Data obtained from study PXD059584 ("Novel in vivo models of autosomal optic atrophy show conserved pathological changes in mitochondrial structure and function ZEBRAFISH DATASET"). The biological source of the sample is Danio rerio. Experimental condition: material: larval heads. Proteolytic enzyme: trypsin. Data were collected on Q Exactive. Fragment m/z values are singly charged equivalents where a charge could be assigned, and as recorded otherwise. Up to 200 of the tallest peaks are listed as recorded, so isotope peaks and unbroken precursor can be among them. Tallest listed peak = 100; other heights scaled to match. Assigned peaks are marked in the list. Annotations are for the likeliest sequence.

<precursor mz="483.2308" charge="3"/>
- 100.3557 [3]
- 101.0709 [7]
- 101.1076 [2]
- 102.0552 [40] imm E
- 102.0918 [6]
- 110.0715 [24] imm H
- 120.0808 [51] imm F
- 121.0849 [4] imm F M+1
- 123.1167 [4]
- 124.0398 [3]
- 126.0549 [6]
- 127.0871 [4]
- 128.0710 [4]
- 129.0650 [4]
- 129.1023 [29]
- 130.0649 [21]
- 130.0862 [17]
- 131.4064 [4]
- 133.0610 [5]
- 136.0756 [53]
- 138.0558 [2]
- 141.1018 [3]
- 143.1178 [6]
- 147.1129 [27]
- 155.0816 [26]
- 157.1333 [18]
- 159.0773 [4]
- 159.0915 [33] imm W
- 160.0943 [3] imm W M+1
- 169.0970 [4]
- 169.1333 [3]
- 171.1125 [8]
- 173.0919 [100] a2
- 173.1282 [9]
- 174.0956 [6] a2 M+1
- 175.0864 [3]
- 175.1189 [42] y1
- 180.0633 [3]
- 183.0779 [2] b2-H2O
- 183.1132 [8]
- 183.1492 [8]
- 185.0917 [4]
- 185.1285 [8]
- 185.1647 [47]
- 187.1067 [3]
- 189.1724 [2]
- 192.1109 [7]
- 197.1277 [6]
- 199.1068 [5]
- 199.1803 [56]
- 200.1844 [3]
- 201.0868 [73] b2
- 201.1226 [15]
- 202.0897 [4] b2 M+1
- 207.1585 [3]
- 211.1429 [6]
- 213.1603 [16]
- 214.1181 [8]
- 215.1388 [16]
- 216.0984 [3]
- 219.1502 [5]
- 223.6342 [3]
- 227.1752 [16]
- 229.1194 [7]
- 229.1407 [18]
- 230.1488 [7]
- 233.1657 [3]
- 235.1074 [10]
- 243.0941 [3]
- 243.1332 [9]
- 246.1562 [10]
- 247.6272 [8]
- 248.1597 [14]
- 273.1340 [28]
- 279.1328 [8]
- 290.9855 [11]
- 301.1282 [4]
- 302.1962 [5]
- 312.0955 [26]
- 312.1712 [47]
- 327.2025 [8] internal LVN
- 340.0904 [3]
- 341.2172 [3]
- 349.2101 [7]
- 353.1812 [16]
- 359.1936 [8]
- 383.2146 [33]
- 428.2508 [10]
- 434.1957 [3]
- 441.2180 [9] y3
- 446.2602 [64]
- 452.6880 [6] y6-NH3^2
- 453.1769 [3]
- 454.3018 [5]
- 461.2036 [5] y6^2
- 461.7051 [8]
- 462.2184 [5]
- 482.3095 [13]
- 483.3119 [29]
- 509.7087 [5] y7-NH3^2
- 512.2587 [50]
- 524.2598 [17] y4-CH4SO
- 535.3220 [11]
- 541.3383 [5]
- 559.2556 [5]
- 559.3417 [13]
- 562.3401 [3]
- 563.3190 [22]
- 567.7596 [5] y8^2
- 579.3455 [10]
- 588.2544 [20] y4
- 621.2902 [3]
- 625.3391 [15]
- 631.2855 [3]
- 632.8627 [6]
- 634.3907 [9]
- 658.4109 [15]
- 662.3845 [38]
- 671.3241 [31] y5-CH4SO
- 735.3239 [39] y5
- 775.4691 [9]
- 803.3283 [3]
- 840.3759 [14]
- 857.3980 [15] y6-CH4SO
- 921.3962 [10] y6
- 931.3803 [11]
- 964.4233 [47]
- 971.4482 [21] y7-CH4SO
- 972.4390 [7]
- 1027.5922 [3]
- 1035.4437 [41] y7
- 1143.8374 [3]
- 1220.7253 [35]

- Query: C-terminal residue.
  Arginine, written R.

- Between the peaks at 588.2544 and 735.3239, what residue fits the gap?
  A residue mass of 147.0684, that of phenylalanine (F), matches the observed gap of 147.0695.

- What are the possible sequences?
    AELVNWFM(+15.99)EHR (99%)

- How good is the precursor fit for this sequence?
  The deviation from the calculated m/z of 483.2311 is -0.6 ppm.

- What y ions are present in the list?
  y1, y3, y4, y5, y6, y7 and y8.